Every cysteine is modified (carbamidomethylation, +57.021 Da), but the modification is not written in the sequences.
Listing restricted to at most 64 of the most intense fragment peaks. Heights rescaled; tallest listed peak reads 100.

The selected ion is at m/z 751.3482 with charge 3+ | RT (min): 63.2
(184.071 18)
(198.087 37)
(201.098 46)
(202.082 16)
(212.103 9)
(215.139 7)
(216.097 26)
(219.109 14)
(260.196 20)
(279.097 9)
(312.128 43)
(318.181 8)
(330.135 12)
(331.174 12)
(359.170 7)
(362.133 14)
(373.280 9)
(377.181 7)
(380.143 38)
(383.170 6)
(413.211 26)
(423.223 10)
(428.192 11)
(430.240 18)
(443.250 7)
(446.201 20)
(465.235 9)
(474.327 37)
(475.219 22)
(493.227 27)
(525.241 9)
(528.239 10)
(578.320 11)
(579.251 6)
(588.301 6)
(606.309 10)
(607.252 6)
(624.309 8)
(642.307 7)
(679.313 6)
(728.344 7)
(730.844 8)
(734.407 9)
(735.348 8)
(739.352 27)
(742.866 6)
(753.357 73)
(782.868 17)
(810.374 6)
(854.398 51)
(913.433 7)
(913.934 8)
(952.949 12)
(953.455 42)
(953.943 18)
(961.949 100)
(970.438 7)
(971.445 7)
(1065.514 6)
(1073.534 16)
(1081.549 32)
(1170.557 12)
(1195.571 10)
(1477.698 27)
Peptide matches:
#1 GGSQPGGFSPGQNQVTPQDHEK (0.99)
Modifications: none
Formula: C94H142N30O35
Mass error: -1.2 ppm
Matched intensity: 56%
Bonds covered: 11 of 21
Organism: Homo sapiens
Order taken from the database: G1-S3, G6-F8, P10-Q12, N13-Q14, P17-Q18, H20-K22
Peak identities:
184.071,b3-H2O
198.087,internal-SQ-H2O
202.082,b3
212.103,internal-PGG
216.097,internal-SQ
312.128,b4-H2O
330.135,b4
359.170,internal-PGGF
377.181,y6++
413.211,y3
446.201,internal-PGGFS
525.241,internal-PGQNQ
528.239,y4
624.309,internal-PGQNQV
730.844,y13-NH3++
735.348,y6-H2O
739.352,y13++
753.357,y6
782.868,y14++
854.398,y7
913.433,y17++
913.934,y17++ isotope
952.949,y18-H2O++
953.455,y8
961.949,y18++
1195.571,y10
1477.698,y13

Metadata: This sample is of Homo sapiens origin. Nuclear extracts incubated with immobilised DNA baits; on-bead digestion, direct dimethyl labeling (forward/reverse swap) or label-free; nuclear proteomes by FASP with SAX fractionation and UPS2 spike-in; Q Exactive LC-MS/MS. The sample: strain: K562; treatment: none (nuclear proteome); extract: nuclear extract, FASP digest; method: label-free, UPS2 spike-in. How were the ions fragmented? By HCD.